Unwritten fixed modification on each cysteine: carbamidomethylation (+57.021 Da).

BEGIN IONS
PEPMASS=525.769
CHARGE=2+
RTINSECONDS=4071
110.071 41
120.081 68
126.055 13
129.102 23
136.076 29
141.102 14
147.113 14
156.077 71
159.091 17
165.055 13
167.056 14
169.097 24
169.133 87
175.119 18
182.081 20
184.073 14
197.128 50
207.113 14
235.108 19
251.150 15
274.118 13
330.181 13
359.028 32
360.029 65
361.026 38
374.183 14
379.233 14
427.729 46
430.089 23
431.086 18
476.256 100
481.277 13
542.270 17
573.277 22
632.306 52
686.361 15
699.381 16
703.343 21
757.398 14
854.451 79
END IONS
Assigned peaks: y1 +K at 147.113, y5 at 632.306, y6 +A at 703.343, b2 +FS at 235.108, y1-H2O at 129.102, b3-H2O at 330.181, a2 at 207.113, imm F at 120.081
Leading candidate: FSLAPDCLK, very high, 99%
Modified residues: only the fixed ones
Molecular formula: C47H75N11O14S
Cleavages seen: 4 of 8
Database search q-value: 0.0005
Protein: U3 small nucleolar RNA-associated protein 22 (A0A0F7SLN9)
Position in protein: 808-816
Residues whose order the peaks leave open: F1-S2, P5-L8

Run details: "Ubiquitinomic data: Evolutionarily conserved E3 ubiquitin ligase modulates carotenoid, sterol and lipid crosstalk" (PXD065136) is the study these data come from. The sample was taken from Phaffia rhodozyma. Proteolytic enzyme: trypsin. The peptide ions were fragmented by HCD; the mass spectrometer was Q Exactive HF-X.